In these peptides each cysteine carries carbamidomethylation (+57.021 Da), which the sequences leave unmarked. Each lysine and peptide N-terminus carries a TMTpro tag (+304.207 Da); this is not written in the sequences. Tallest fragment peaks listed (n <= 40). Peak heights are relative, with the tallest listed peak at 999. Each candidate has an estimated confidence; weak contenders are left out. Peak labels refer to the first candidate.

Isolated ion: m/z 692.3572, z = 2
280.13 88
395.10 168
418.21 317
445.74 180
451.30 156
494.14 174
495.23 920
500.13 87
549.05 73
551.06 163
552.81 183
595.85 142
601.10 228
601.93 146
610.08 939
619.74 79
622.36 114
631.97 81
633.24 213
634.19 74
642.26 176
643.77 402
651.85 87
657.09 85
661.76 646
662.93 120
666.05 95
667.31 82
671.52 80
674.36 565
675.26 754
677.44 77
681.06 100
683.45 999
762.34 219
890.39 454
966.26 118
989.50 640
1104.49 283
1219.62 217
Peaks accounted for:
  280.13 y2 +NF
  395.10 y3 +D
  494.14 y4 +V
  622.36 y5 +Q
  966.26 y8 +SQE
  418.21 b1 +L
  633.24 b3 +SQ
  762.34 b4 +E
  890.39 b5 +Q
  989.50 b6 +V
  1104.49 b7 +D
  683.45 prec-18^2
  634.19 b3 M+1
Best hit: LSQEQVDNF
ID confidence: secure
Could also be: nothing close
PTMs: only the fixed ones
Molecular formula: C54[13C]7H95N13[15N]2O21
Precursor mass error: -0.3 ppm
Bond coverage: 6 of 8
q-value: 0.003
Neutral mass: 1382.700 Da

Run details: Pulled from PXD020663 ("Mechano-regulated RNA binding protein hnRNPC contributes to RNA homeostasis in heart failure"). Material from Homo sapiens was analysed. Proteolytic enzyme: trypsin. Instrument used: Orbitrap Fusion Lumos. Fragmentation used: CID. Fragment masses are of low resolution, good to about 0.5 m/z.